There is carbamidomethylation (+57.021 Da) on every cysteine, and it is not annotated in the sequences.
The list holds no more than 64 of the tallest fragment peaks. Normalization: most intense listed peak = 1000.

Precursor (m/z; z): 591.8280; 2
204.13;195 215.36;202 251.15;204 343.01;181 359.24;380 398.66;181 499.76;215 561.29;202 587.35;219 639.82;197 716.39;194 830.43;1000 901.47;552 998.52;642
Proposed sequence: AIPANEIDLAR (99%)
Mods: none; Formula: C51H87N15O17; Precursor mass error: +0.9 ppm; Order taken from the database: A1-I2, I7-D8, L9-R11
Peak identities: 359.24: y3; 499.76: y9^2; 587.35: y5; 716.39: y6; 830.43: y7; 901.47: y8; 998.52: y9

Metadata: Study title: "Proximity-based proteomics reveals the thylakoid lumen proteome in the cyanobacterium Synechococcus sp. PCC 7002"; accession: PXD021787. Species in the dataset: Synechococcus sp. and Picosynechococcus sp. PCC 7002. Recorded for this sample: strain: PCC 7002; material: cells; medium: A+ medium, 37 °C, continuous light; treatment: biotin-phenol 2.5 mM 30 min then H2O2 10 mM 1 min (APEX2 labelling); extract: streptavidin enrichment of biotinylated proteins, on-bead trypsin digest. Proteolysis was carried out with trypsin. Analysis was carried out on Q Exactive HF-X. Peaks come from MaxQuant's processed lists, in which most multiply charged fragments are given as 1+.